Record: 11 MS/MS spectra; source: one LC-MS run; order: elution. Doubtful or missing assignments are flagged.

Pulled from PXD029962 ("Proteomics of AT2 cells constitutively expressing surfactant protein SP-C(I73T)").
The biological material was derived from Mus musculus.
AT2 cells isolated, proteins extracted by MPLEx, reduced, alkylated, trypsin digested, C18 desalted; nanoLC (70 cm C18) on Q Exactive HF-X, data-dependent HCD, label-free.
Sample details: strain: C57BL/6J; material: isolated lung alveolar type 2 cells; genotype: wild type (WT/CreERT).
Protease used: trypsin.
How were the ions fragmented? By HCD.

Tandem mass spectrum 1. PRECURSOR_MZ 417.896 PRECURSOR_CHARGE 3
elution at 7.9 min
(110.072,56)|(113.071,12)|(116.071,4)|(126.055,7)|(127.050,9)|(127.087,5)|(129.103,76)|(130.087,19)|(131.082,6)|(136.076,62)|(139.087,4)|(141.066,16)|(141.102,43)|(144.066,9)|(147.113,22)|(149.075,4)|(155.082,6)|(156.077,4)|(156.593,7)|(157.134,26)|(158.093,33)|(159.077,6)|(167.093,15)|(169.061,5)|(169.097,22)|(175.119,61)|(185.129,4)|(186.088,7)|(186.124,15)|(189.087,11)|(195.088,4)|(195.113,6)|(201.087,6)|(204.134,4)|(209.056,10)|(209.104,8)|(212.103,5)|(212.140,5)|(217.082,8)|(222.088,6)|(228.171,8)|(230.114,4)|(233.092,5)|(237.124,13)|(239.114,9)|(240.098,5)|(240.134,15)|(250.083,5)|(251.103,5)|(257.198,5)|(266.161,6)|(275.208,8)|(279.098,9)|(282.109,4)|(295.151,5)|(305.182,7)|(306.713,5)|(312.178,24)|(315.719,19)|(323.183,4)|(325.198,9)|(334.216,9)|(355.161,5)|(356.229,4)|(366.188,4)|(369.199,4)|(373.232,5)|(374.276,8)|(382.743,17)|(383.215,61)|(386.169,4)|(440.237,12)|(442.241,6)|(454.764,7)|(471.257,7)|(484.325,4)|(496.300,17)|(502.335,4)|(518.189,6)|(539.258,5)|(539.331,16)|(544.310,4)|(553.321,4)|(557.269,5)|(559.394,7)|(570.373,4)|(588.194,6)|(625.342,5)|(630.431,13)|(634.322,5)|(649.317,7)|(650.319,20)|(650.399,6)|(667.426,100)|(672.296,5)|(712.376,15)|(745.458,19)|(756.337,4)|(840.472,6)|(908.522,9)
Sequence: NAGTYDAK[+57.0215]VKK
Certainty: medium
Peak labels: 129.103: y1-H2O+, 130.087: y1-NH3+, 136.076: imm Y, 147.113: y1+, 158.093: a2+, 169.061: b2-NH3+, 186.088: b2+, 257.198: y2-H2O+, 275.208: y2+, 315.719: y5++, 373.232: y6++, 374.276: y3+, 454.764: y7++, 559.394: y4+, 630.431: y5+, 745.458: y6+, 908.522: y7+

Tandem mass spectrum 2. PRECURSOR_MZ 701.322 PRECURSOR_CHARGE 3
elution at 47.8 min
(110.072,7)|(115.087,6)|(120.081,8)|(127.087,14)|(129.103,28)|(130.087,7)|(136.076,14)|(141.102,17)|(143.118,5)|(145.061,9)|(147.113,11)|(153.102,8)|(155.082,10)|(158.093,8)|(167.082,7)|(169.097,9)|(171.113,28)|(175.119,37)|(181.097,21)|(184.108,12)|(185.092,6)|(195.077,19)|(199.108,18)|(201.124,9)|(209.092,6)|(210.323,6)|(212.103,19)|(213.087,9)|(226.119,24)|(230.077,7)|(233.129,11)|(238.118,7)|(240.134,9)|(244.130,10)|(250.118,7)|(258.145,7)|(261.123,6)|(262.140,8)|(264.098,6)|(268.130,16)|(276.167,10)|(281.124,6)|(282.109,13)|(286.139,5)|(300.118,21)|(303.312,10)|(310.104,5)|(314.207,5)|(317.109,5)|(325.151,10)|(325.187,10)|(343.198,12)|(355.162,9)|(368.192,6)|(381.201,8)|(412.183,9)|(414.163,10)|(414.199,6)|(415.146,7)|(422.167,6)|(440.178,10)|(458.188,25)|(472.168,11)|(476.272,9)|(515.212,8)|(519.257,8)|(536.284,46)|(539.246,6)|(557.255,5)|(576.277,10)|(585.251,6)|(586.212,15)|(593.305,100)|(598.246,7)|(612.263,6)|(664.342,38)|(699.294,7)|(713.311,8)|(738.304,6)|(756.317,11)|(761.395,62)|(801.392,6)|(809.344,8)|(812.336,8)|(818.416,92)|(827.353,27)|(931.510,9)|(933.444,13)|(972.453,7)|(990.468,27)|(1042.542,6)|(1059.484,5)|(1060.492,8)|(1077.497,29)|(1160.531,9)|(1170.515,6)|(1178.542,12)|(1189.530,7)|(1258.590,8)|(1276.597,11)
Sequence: NPSDN[+0.9840]GIGAPTSGDGPAGPYTR
Certainty: fairly high
Competing matches: N[+0.9840]PSDNGIGAPTSGDGPAGPYTR [very low]
The peaks do not settle the modification site.
Modifications: deamidation on N5; Intensity explained: 72%; From protein: Acidic mammalian chitinase (Chia, Q91XA9)
Peak labels under the best match: 127.087: GP-CO internal, 136.076: imm Y, 141.102: AP-CO internal, 143.118: GI-CO internal, 145.061: SG internal, 155.082: GP internal, 158.093: y1-NH3+, 167.082: PS-H2O internal, 169.097: AP internal, 171.113: GI internal, 175.119: y1+, 181.097: PT-H2O internal, 184.108: a2+, 185.092: PS internal, 195.077: b2-NH3+, 199.108: PT internal, 212.103: b2+, 226.119: GAP internal, 230.077: GDG internal, 233.129: PY-CO internal, 261.123: PY internal, 276.167: y2+, 281.124: b3-H2O+, 282.109: b3-NH3+, 286.139: N[+0.9840]GI internal, 300.118: PSD internal, 317.109: SGDG internal, 381.201: y7++, 414.163: b4+, 415.146: PSDN[+0.9840] internal, 458.188: PTSGD internal, 472.168: PSDN[+0.9840]G internal, 515.212: PTSGDG internal, 519.257: y4-NH3+, 536.284: y4+, 576.277: y5-NH3+, 585.251: PSDN[+0.9840]GI internal, 586.212: b6+, 593.305: y5+, 664.342: y6+, 699.294: b7+, 738.304: b8-H2O+, 756.317: b8+, 761.395: y7+, 801.392: y8-NH3+, 809.344: b9-H2O+, 818.416: y8+, 827.353: b9+, 933.444: y9+, 972.453: y10-H2O+, 990.468: y10+, 1059.484: y11-H2O+, 1077.497: y11+, 1160.531: y12-H2O+, 1178.542: y12+

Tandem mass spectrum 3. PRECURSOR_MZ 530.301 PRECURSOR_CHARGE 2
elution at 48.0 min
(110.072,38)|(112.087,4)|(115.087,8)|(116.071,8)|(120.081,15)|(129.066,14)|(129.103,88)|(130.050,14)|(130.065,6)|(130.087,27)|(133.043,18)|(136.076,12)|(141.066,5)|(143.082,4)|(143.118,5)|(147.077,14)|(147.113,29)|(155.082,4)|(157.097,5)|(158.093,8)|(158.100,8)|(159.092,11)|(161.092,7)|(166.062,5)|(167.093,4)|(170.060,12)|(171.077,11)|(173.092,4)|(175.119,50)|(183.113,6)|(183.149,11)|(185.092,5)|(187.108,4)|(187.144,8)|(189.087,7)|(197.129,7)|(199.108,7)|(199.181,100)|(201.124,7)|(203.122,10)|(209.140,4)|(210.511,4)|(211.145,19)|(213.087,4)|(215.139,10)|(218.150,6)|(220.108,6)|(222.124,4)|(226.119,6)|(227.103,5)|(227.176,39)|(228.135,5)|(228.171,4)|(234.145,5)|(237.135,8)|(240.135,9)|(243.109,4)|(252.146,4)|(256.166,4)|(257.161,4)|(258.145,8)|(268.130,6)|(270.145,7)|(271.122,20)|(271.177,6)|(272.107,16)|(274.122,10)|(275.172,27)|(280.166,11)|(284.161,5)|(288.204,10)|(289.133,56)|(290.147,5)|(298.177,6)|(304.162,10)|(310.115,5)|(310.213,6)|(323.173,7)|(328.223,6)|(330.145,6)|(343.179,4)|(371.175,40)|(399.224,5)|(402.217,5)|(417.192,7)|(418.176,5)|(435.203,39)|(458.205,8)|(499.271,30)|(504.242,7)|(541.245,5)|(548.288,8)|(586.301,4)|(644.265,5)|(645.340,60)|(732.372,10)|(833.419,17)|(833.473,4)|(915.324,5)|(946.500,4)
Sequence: ILTSPLC[+57.0215]KQ
Certainty: high
Modifications: carbamidomethylation on C7; Intensity explained: 40%; From protein: Uteroglobin (Scgb1a1, Q06318); Peptide ends: one end was not made by the enzyme
Peak labels: 129.066: y1-H2O+, 130.050: y1-NH3+, 133.043: imm C(cam), 147.077: y1+, 199.181: a2+, 227.176: b2+, 257.161: y2-H2O+, 258.145: y2-NH3+, 275.172: y2+, 280.166: SPL-H2O internal, 298.177: SPL internal, 310.213: b3-H2O+, 323.173: y5++, 328.223: b3+, 371.175: PLC[+57.0215] internal, 399.224: LTSP internal, 402.217: LC[+57.0215]K internal, 417.192: y3-H2O+, 418.176: y3-NH3+, 435.203: y3+, 458.205: SPLC[+57.0215] internal, 499.271: PLC[+57.0215]K internal, 548.288: y4+, 645.340: y5+, 732.372: y6+, 833.419: y7+, 946.500: y8+

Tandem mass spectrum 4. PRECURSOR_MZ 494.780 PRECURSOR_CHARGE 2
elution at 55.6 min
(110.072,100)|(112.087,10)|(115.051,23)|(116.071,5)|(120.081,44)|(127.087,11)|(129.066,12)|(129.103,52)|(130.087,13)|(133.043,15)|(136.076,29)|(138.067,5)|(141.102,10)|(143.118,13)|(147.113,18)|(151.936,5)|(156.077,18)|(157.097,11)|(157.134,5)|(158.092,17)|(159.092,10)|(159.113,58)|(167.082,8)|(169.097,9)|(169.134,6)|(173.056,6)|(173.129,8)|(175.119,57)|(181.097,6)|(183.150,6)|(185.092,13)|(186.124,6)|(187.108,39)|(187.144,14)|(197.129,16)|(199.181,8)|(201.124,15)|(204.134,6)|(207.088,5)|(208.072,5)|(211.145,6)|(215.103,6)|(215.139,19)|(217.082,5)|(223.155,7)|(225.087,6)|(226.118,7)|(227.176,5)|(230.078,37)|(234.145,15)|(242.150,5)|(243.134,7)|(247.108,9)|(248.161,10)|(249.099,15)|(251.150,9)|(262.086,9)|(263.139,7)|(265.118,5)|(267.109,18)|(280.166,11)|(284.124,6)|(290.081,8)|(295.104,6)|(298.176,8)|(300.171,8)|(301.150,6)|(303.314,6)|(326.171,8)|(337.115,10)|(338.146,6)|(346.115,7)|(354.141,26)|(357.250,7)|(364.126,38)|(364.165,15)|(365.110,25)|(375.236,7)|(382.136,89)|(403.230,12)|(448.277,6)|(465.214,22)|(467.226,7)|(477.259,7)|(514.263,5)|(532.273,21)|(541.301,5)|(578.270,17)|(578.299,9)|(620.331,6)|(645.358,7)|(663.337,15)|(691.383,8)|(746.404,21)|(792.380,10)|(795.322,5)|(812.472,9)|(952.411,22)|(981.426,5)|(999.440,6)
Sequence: PSLLITC[+57.0215]GK
Certainty: fairly high
Modifications: carbamidomethylation on C7; Intensity explained: 18%; From protein: Echinoderm microtubule-associated protein-like 2 (Eml2, Q7TNG5); Peptide ends: one end was not made by the enzyme
Peak labels: 129.103: y1-H2O+, 130.087: y1-NH3+, 133.043: imm C(cam), 147.113: y1+, 157.097: a2+, 167.082: b2-H2O+, 185.092: b2+, 186.124: y2-H2O+, 187.108: y2-NH3+, 204.134: y2+, 280.166: b3-H2O+, 298.176: b3+, 364.165: y3+, 465.214: y4+, 578.299: y5+, 691.383: y6+

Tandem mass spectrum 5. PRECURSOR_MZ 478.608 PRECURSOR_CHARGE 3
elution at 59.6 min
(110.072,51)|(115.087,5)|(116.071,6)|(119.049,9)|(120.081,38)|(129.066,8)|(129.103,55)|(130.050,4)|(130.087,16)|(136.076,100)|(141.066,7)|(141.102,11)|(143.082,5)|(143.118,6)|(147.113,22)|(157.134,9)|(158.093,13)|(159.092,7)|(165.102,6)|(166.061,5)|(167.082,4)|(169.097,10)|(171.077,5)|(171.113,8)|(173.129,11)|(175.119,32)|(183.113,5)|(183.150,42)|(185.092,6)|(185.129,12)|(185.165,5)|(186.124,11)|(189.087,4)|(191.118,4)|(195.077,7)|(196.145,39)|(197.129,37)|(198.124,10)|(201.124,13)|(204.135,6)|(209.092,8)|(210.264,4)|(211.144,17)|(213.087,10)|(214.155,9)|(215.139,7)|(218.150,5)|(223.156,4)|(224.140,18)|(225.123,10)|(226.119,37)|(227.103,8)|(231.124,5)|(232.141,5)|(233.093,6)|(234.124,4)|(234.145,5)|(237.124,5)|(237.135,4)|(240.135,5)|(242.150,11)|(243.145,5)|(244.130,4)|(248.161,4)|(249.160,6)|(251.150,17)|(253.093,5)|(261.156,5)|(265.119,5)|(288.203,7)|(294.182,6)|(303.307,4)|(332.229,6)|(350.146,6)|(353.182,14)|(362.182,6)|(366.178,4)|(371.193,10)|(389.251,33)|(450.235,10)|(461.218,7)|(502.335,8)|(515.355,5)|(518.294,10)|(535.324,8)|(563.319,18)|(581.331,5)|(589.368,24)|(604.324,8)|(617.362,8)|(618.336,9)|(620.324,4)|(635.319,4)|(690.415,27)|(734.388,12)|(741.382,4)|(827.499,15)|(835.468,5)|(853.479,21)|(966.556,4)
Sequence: QLEPIYTSLGK[+57.0215]K
Certainty: medium
Peak labels: 129.103: y1-H2O+, 130.087: y1-NH3+, 136.076: imm Y, 147.113: y1+, 214.155: a2+, 224.140: b2-H2O+, 225.123: b2-NH3+, 242.150: b2+, 332.229: y2+, 353.182: b3-H2O+, 371.193: b3+, 389.251: y3+, 450.235: b4-H2O+, 502.335: y4+, 563.319: b5-H2O+, 581.331: b5+, 589.368: y5+, 690.415: y6+, 835.468: y7-H2O+, 853.479: y7+, 966.556: y8+

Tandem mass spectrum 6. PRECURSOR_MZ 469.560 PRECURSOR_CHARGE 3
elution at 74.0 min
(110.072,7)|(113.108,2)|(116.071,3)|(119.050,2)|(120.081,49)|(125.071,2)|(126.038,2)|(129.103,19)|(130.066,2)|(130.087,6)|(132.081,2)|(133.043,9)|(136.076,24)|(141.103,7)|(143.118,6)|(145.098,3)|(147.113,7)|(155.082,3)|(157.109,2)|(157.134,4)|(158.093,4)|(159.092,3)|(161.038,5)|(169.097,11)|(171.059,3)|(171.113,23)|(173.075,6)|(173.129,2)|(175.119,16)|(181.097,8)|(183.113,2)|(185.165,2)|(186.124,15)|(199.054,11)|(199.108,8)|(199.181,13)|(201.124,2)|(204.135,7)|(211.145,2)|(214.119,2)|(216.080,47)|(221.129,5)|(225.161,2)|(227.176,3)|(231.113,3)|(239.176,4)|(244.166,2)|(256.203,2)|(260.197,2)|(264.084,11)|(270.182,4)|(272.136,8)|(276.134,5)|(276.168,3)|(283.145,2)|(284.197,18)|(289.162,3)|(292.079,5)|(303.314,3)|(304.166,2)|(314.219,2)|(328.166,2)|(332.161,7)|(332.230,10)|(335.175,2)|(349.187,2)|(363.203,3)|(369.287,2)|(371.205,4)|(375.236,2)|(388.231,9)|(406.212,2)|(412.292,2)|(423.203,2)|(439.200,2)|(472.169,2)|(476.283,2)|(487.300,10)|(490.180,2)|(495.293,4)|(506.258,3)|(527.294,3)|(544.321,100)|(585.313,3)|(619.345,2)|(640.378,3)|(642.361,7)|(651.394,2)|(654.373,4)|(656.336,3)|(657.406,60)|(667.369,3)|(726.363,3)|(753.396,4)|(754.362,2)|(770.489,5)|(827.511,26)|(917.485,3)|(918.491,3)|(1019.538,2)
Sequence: C[+57.0215]MPTFQFYK[+57.0215]K
Certainty: medium
Peak labels: 120.081: imm F, 129.103: y1-H2O+, 130.087: y1-NH3+, 133.043: a1+, 136.076: imm Y, 147.113: y1+, 264.084: a2+, 292.079: b2+, 314.219: y2-H2O+, 332.230: y2+, 472.169: b4-H2O+, 490.180: b4+, 495.293: y3+, 642.361: y4+, 753.396: y5-NH3+, 917.485: y6+, 918.491: y6+ iso1

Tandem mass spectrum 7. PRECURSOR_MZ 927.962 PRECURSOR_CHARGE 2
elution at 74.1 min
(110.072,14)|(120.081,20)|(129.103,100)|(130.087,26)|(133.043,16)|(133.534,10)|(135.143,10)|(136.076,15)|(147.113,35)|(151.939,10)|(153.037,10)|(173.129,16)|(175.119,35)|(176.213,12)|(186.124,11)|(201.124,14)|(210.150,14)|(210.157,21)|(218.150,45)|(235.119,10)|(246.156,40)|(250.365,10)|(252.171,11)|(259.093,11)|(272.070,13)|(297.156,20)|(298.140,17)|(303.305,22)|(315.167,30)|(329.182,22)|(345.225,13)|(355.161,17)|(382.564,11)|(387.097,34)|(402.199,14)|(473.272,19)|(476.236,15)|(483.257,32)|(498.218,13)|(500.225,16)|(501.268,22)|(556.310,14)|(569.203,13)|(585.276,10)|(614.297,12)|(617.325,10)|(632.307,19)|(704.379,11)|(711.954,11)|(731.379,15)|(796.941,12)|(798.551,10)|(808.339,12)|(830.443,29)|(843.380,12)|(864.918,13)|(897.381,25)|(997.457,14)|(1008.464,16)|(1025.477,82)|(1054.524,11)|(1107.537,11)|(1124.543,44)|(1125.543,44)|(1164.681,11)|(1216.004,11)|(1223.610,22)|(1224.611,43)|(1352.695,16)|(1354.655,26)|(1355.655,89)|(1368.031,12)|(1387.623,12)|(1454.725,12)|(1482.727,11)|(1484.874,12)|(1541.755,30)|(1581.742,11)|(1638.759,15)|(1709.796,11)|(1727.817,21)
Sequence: KGESVMVVPTLSEEEAK with a sodium ion in place of a proton (+21.982 Da); the site is not settled
Certainty: fairly high
From protein: Peroxiredoxin-6 (Prdx6, O08709)
Peak labels: 129.103: y1-H2O+, 130.087: y1-NH3+, 147.113: y1+, 186.124: b2+, 201.124: y2-NH3+, 218.150: y2+, 297.156: b3-H2O+, 298.140: b3-NH3+, 315.167: b3+, 329.182: y3-H2O+, 402.199: b4+, 473.272: a5+, 476.236: y4+, 483.257: b5-H2O+, 501.268: b5+, 614.297: b6-H2O+, 632.307: b6+, 731.379: b7+, 830.443: b8+, 1025.477: y9+, 1124.543: y10+, 1125.543: y10+ iso1, 1223.610: y11+, 1354.655: y12+, 1709.796: y16-NH3+

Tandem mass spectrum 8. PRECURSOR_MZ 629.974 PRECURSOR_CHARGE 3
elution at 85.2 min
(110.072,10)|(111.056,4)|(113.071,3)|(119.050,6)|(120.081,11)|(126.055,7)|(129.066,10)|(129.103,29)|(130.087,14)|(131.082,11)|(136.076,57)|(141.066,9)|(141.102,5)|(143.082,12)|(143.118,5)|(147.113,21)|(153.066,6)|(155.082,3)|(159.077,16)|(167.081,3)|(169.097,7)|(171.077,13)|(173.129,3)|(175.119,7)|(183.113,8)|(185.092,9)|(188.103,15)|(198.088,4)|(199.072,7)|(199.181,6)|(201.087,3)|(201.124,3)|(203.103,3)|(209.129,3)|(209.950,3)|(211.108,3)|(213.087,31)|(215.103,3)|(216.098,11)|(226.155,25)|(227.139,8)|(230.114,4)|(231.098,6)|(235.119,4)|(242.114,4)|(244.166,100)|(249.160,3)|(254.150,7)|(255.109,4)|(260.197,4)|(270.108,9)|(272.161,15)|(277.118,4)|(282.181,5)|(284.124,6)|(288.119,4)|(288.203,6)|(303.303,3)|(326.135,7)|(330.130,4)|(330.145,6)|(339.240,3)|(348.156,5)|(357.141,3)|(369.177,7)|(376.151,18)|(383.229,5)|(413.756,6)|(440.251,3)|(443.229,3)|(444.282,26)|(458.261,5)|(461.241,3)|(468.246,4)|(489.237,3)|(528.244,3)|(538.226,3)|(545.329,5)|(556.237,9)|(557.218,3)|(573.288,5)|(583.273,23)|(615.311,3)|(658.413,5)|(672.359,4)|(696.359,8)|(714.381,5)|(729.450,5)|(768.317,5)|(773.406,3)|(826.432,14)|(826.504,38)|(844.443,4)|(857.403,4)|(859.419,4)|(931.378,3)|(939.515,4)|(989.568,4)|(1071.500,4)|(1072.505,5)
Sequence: NTGTE[-18.0106]APDYLATVDVDPK
Certainty: low
Competing matches: NTGT[-18.0106]EAPDYLATVDVDPK [very low]; NTGTEAPD[-18.0106]YLATVDVDPK [very low]; NTGTEAPDYLAT[-18.0106]VDVDPK [very low]
The peaks do not settle the modification site.
Peak labels under the best match: 129.103: y1-H2O+, 130.087: y1-NH3+, 136.076: imm Y, 147.113: y1+, 188.103: a2+, 198.088: b2-H2O+, 199.072: b2-NH3+, 216.098: b2+, 226.155: y2-H2O+, 227.139: y2-NH3+, 244.166: y2+, 254.150: ATV-H2O internal, 255.109: b3-H2O+, 270.108: GTE[-18.0106] internal, 272.161: ATV internal, 284.124: TE[-18.0106]A internal, 330.130: DVD internal, 357.141: b4-NH3+, 376.151: PDY internal, 440.251: y4-H2O+, 458.261: y4+, 489.237: PDYL internal, 528.244: a6+, 538.226: b6-H2O+, 556.237: b6+, 573.288: y5+, 672.359: y6+, 768.317: b8+, 773.406: y7+, 826.432: y8-H2O+, 844.443: y8+, 931.378: b9+, 939.515: y9-H2O+

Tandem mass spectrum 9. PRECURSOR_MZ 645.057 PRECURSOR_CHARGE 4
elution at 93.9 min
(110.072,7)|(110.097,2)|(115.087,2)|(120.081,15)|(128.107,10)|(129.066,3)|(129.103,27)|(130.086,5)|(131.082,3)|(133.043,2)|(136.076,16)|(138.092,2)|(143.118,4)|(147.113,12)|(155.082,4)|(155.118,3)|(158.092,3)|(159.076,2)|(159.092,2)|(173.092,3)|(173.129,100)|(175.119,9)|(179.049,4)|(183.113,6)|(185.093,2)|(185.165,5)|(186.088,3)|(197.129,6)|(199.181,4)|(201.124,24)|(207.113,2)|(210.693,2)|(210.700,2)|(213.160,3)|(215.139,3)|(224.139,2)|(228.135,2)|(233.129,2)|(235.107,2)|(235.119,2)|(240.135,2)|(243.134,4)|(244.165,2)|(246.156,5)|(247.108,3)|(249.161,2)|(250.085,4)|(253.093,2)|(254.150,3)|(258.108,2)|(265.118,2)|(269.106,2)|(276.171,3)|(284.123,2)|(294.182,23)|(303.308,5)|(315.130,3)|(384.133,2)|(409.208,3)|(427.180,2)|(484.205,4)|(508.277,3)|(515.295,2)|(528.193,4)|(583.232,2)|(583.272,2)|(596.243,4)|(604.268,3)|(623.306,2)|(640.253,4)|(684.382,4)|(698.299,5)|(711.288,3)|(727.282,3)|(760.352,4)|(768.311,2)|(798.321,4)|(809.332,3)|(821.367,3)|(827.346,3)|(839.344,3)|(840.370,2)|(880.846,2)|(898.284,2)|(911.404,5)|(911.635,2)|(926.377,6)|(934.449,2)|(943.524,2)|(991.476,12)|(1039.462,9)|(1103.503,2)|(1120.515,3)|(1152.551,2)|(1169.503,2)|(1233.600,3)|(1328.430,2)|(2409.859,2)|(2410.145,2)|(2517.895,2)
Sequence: no peptide assigned

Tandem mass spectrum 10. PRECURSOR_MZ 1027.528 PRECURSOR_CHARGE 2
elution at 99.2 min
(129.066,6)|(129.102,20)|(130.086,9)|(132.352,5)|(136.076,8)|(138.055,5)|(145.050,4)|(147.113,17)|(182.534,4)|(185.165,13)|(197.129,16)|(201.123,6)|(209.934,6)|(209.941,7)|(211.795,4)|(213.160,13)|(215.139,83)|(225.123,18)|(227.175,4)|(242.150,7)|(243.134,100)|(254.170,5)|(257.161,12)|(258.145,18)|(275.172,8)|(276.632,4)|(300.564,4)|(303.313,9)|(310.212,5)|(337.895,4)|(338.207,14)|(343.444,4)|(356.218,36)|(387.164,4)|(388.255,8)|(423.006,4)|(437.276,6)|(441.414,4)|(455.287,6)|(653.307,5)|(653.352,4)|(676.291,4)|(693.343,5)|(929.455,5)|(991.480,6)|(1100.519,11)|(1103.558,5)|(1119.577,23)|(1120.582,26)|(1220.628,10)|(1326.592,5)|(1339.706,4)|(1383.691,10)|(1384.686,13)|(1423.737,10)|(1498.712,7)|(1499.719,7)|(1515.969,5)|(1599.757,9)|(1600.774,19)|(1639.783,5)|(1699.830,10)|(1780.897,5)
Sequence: EIIVTDYTPQNLQELQK with a sodium ion in place of a proton (+21.982 Da); the site is not settled
Certainty: fairly high
From protein: Indolethylamine N-methyltransferase (Inmt, P40936)
Peak labels: 129.102: y1-H2O+, 130.086: y1-NH3+, 136.076: imm Y, 147.113: y1+, 185.165: IV-CO internal, 201.123: VT internal, 213.160: IV internal, 215.139: a2+, 225.123: b2-H2O+, 227.175: II internal, 242.150: LQ internal, 243.134: b2+, 257.161: y2-H2O+, 258.145: y2-NH3+, 275.172: y2+, 338.207: b3-H2O+, 356.218: b3+, 388.255: y3+, 437.276: b4-H2O+, 455.287: b4+, 653.352: b6-H2O+, 1119.577: y9+, 1120.582: y9+ iso1, 1220.628: y10+, 1383.691: y11+, 1384.686: y11+ iso1, 1498.712: y12+, 1499.719: y12+ iso1, 1599.757: y13+

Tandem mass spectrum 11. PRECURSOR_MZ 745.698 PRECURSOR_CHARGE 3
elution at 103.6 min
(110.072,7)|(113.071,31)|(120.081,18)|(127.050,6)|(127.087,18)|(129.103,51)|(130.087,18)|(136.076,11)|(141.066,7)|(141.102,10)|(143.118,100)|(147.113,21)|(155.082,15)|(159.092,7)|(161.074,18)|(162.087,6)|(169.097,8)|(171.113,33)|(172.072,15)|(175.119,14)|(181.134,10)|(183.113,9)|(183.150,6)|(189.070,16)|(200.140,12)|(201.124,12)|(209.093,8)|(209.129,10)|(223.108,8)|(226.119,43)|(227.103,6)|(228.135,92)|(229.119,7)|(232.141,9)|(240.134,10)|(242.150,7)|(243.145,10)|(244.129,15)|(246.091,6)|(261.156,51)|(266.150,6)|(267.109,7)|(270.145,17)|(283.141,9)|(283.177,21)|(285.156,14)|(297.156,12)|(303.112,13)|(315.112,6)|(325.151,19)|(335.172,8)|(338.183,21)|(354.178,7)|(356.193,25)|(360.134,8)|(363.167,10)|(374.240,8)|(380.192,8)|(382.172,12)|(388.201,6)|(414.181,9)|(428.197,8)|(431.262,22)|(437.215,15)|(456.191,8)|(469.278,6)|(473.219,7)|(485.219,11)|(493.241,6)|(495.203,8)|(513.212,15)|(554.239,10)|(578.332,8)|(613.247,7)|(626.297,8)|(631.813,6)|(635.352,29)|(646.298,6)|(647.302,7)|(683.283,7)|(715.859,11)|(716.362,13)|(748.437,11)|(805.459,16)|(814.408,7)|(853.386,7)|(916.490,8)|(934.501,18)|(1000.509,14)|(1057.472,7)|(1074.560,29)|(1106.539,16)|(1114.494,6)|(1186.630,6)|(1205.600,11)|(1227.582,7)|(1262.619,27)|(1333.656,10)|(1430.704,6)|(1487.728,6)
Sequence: [+57.0215]-GIGMGNLGPAGMGMEGIGFGINK
Certainty: low
Competing matches: GIGMGNLGPAGMGM[+57.0215]EGIGFGINK [very low]; GIGMGNLGPAGM[+57.0215]GMEGIGFGINK [very low]
The peaks do not settle the modification site.
Peak labels under the best match: 120.081: imm F, 129.103: y1-H2O+, 130.087: y1-NH3+, 147.113: y1+, 200.140: a2+, 226.119: GPA internal, 228.135: b2+, 243.145: y2-H2O+, 244.129: y2-NH3+, 246.091: GMG internal, 261.156: y2+, 283.141: GPAG internal, 285.156: b3+, 303.112: MGN internal, 360.134: GMGN internal, 374.240: y3+, 414.181: PAGMG internal, 431.262: y4+, 473.219: b5+, 578.332: y5+, 635.352: y6+, 647.302: y13-NH3++, 748.437: y7+, 805.459: y8+, 916.490: y9-H2O+, 934.501: y9+